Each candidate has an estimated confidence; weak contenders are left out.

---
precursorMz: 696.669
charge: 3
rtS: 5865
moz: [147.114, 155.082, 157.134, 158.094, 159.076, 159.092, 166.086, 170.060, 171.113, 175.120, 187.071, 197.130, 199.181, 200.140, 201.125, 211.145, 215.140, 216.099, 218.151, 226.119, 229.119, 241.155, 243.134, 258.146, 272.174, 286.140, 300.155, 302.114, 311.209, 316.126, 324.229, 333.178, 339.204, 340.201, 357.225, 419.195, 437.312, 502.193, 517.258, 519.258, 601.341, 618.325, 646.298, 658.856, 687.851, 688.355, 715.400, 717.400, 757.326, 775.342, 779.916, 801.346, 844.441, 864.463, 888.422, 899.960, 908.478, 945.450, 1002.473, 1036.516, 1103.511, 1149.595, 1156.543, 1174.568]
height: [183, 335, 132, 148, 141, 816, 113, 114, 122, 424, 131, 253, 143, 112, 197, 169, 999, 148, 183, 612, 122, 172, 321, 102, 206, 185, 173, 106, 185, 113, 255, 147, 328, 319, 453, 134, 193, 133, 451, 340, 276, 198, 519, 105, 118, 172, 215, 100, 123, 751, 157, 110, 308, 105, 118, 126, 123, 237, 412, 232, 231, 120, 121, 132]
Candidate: ADWEADLLATGGIEEC[+57.0215]PAR[+14.0157] - tentative
Precursor neutral mass: 2086.985 Da
Peak identities: a(2) 159.08, imm W 159.09, b(2) 187.07, internal-TGG 216.10, internal-ADL 300.16, y(3)-NH3 340.20, y(3) 357.23, b(4) 502.19, y(4) 517.26, y(5) 646.30, y(6)-H2O 757.33, y(6) 775.34, b(7) 801.35, y(7) 888.42, y(8) 945.45, y(9) 1002.47, y(10) 1103.51, y(11)-H2O 1156.54, y(11) 1174.57

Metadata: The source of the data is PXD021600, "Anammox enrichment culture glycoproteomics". Species listed for the study: Candidatus Kuenenia stuttgartensis and Candidatus Brocadia sapporoensis. Sample details: material: enrichment culture biomass. Protein digestion was performed with trypsin. For these measurements the instrument was Q Exactive and fragmentation was done by HCD.